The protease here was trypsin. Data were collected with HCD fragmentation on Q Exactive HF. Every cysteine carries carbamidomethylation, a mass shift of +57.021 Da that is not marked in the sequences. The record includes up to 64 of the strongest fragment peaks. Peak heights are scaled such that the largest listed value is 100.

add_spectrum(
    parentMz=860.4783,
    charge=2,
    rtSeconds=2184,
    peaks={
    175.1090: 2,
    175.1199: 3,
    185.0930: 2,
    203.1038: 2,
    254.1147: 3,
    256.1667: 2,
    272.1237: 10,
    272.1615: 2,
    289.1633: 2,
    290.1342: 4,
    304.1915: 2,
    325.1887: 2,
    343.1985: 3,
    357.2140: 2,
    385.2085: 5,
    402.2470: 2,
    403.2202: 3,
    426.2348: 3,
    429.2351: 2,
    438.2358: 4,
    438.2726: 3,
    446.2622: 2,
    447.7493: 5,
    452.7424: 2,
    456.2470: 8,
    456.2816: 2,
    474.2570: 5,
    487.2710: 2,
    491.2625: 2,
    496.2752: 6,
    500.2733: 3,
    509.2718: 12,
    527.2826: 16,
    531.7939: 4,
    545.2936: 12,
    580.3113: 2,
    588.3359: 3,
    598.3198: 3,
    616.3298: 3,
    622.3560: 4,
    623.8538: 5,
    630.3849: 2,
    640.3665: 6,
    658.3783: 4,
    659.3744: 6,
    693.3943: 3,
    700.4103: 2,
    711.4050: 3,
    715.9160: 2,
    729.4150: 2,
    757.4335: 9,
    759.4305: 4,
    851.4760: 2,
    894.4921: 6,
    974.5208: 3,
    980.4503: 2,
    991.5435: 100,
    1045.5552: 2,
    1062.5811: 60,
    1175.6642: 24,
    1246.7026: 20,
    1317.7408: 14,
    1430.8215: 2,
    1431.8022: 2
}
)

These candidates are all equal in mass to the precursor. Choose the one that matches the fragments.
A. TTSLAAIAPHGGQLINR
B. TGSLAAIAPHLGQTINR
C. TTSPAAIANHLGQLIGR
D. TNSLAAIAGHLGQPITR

TTSLAAIAPHGGQLINR, listed as A.

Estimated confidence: 0.99
Labelled peaks: [(175.1090, "a2"), (175.1199, "y1"), (185.0930, "b2-H2O"), (203.1038, "b2"), (256.1667, "internal LAA"), (272.1237, "b3-H2O"), (272.1615, "internal SLA"), (289.1633, "y2"), (290.1342, "b3"), (343.1985, "internal SLAA"), (385.2085, "b4-H2O"), (402.2470, "y3"), (403.2202, "b4"), (446.2622, "a5"), (447.7493, "y8(2+)"), (456.2470, "b5-H2O"), (474.2570, "b5"), (496.2752, "y9(2+)"), (527.2826, "b6-H2O"), (531.7939, "y10(2+)"), (545.2936, "b6"), (588.3359, "y11(2+)"), (623.8538, "y12(2+)"), (630.3849, "a7"), (640.3665, "b7-H2O"), (658.3783, "b7"), (659.3744, "y13(2+)"), (700.4103, "y6"), (711.4050, "b8-H2O"), (715.9160, "y14(2+)"), (729.4150, "b8"), (757.4335, "y7"), (759.4305, "y15(2+)"), (851.4760, "parent-H2O(2+)"), (894.4921, "y8"), (974.5208, "y9-NH3"), (991.5435, "y9"), (1045.5552, "y10-NH3"), (1062.5811, "y10"), (1175.6642, "y11"), (1246.7026, "y12"), (1317.7408, "y13"), (1430.8215, "y14"), (1431.8022, "b15")]